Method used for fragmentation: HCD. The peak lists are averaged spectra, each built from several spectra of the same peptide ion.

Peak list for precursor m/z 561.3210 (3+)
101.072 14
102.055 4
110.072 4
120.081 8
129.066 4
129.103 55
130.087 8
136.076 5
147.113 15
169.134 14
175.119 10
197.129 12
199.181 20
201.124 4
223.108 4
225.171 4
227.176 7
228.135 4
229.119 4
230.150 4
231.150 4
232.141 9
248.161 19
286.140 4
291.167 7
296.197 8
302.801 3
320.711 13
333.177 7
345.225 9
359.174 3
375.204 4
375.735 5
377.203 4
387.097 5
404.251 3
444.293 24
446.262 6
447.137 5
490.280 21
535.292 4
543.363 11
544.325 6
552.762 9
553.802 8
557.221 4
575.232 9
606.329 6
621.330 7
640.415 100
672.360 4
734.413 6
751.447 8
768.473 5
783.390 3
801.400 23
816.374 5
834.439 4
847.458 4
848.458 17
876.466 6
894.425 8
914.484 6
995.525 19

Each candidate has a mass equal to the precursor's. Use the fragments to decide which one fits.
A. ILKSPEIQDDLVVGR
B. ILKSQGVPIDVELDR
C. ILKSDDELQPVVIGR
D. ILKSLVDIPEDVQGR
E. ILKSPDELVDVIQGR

Candidate C.

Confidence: 0.99
Fragment matches: y6 (640.415), y4 (444.293), b7 (801.400), a2 (199.181), b3-H2O++ (169.134), immonium Q (101.072), y6++ (320.711), internal PV (197.129), y5 (543.363), y1 (175.119), y3 (345.225), y2 (232.141), internal PVV (296.197), y7-NH3 (751.447), b2 (227.176), b8 (914.484), internal SDDE (447.137), y7 (768.473), b6 (672.360), immonium E (102.055), b7-H2O (783.390)